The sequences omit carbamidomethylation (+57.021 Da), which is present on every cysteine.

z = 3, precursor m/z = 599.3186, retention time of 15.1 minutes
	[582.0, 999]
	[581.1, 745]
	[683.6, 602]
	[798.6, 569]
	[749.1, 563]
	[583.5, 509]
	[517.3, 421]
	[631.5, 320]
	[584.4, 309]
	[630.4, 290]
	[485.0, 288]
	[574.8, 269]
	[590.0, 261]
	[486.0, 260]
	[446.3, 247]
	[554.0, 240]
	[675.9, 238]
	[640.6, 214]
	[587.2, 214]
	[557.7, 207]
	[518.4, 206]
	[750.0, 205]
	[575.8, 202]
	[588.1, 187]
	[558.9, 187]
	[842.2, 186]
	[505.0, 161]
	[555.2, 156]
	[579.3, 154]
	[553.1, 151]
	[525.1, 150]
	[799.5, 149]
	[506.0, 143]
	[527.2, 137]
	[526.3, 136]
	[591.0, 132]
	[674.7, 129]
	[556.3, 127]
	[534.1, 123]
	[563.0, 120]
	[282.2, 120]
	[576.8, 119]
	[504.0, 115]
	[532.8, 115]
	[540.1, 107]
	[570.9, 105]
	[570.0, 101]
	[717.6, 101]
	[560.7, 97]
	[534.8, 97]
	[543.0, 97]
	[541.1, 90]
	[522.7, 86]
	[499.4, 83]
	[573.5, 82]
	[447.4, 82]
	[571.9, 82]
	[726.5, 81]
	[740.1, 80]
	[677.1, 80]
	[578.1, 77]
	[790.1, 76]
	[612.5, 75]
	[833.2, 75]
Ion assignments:
282.2 b3-H2O
446.3 y4
447.4 y4 13C
517.3 y5
527.2 b6-H2O
583.5 b12^2+
612.5 y6-H2O
630.4 y6
631.5 b13-H2O^2+
640.6 b13^2+
675.9 b14^2+
683.6 y14^2+
726.5 b15^2+
749.1 y15^2+
798.6 y16^2+
833.2 y17-H2O^2+
842.2 y17^2+
Match: ISVMGGEQAATVLATVAR with a sodium ion in place of a proton (+21.982 Da); the site is not settled
Assignment confidence: 40%
Measured neutral mass: 1794.934 Da

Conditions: The specimen is from Mus musculus. Cleavage enzyme: trypsin. Fragment tolerance: 0.5 m/z.